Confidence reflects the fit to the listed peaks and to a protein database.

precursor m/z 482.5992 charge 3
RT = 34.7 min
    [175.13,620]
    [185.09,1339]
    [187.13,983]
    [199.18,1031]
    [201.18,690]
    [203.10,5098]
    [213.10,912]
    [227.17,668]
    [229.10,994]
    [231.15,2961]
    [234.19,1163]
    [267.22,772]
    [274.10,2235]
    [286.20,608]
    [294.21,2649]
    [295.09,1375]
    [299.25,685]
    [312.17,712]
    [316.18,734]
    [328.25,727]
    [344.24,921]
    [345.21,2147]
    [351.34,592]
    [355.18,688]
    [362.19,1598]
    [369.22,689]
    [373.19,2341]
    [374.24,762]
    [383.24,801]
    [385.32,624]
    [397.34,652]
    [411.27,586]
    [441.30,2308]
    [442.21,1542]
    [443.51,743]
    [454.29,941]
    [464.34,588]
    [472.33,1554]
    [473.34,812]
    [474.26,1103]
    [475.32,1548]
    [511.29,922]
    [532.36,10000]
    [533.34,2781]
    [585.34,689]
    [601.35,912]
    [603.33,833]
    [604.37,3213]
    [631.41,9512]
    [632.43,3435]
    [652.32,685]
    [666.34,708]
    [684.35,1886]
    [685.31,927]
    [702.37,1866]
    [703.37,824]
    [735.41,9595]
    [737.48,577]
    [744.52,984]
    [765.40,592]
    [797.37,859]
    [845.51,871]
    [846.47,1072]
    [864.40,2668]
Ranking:
- SGEVVETIVGLQSK (confidence 99%)
Error: -1.1 ppm
Share of listed intensity explained: 47%
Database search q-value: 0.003
Measured neutral mass: 1444.776 Da
Stretches of unproven order: S1-E3, S13-K14
Assignments:
mz,ion
532.36,y5
631.41,y6
632.43,y6 13C
533.34,y5 13C
373.19,b4
274.10,b3
345.21,y3-NH3 or a4
684.35,b7-H2O
702.37,b7
362.19,y3
472.33,b5
475.32,y4
234.19,y2
744.52,y7
454.29,b5-H2O
685.31,b7-H2O 13C
344.24,y3-H2O
601.35,b6
845.51,y8
703.37,b7 13C
374.24,b4 13C
316.18,y6^2+
355.18,b4-H2O

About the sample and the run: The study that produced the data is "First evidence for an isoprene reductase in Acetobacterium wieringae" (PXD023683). The proteins had been digested by trypsin. How were the spectra acquired? On Orbitrap Fusion Lumos, using HCD. Fragment m/z values are accurate only to about 0.5.